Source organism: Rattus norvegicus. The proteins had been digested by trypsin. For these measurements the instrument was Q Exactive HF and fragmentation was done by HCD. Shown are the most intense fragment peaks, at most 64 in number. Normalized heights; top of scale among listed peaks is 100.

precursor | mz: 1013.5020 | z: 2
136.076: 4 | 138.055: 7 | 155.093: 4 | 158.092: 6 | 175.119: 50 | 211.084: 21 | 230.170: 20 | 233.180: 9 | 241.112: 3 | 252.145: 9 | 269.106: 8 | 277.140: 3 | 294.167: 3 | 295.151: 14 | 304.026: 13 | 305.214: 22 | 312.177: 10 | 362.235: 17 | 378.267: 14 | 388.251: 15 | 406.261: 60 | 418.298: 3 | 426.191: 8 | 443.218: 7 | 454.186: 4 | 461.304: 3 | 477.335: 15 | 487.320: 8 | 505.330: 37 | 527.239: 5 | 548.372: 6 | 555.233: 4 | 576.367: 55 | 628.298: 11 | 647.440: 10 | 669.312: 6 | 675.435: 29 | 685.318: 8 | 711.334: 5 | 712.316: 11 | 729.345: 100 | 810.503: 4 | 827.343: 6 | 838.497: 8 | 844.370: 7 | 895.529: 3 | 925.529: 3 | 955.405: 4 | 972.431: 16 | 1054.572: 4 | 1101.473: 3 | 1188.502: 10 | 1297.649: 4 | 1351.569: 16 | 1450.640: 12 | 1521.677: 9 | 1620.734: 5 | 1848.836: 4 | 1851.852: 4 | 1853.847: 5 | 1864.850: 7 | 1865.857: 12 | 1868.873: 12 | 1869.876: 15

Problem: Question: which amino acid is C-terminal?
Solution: R = arginine.

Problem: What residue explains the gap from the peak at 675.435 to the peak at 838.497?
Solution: They sit 163.062 apart, and that matches tyrosine (Y) (residue mass 163.063).

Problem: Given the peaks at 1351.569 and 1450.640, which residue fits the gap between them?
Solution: Spacing 99.071 -> valine (V), residue mass 99.068.

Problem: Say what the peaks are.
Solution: {"175.119": "y1 +R", "312.177": "y2 +H", "443.218": "y3 +M", "628.298": "y5 +GQ", "729.345": "y6 +T", "844.370": "y7 +D", "972.431": "y8 +Q", "1101.473": "y9 +E", "1188.502": "y10 +S", "1351.569": "y11 +Y", "1450.640": "y12 +V", "1521.677": "y13 +A", "1620.734": "y14 +V", "406.261": "b1 +(tmtpro)-T", "505.330": "b2 +V", "576.367": "b3 +A", "675.435": "b4 +V", "838.497": "b5 +Y", "925.529": "b6 +S", "1054.572": "b7 +E", "1297.649": "b9 +QD", "158.092": "y1-NH3", "294.167": "y2-H2O", "295.151": "y2-NH3", "426.191": "y3-NH3", "711.334": "y6-H2O", "712.316": "y6-NH3", "827.343": "y7-NH3", "955.405": "y8-NH3", "487.320": "b2-H2O", "378.267": "a1", "477.335": "a2", "548.372": "a3", "647.440": "a4", "810.503": "a5", "241.112": "int. MH-CO", "269.106": "int. MH", "454.186": "int. GQMH", "136.076": "immonium Y", "305.214": "whole tag"}

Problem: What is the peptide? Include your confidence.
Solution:
#1 (tmtpro)-TVAVYSEQDTGQMHR	99%

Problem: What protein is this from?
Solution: Pyruvate carboxylase, mitochondrial (Pc, P52873), residues 63 to 77.